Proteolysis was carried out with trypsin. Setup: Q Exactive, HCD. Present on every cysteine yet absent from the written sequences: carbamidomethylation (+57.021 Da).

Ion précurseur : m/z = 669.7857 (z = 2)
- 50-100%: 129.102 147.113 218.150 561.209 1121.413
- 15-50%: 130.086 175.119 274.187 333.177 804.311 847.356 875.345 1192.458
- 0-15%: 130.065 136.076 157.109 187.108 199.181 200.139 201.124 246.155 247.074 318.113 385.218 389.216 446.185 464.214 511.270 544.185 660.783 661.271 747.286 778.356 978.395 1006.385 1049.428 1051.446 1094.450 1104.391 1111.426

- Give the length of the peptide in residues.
  11 residues long.

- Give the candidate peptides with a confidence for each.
  RCQ(+0.98)DWGAMDAK 99%

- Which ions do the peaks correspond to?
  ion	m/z
b9	1121.413
y2	218.150
y1-18	129.102
b4	561.209
y1	147.113
y1-17	130.086
b7	875.345
b6	804.311
y3	333.177
b10	1192.458
a7	847.356
y7	778.356
internal MD	247.074
b8	1006.385
a8	978.395
y2-18	200.139
b5	747.286
parent-17(2+)	661.271
parent-18(2+)	660.783
b9-17	1104.391
b4-17	544.185
internal AMD	318.113
b3	446.185
y4	464.214
y2-17	201.124

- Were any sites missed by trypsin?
  Yes; the enzyme missed 1, after R1.

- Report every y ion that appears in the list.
  y1, y2, y3, y4 and y7.

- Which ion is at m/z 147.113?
  The peak at m/z 147.113 belongs to y1, i.e. the last residue (K), charge 1+.

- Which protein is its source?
  Gamma-crystallin C (CRYGC, P07315), residues 153 to 163.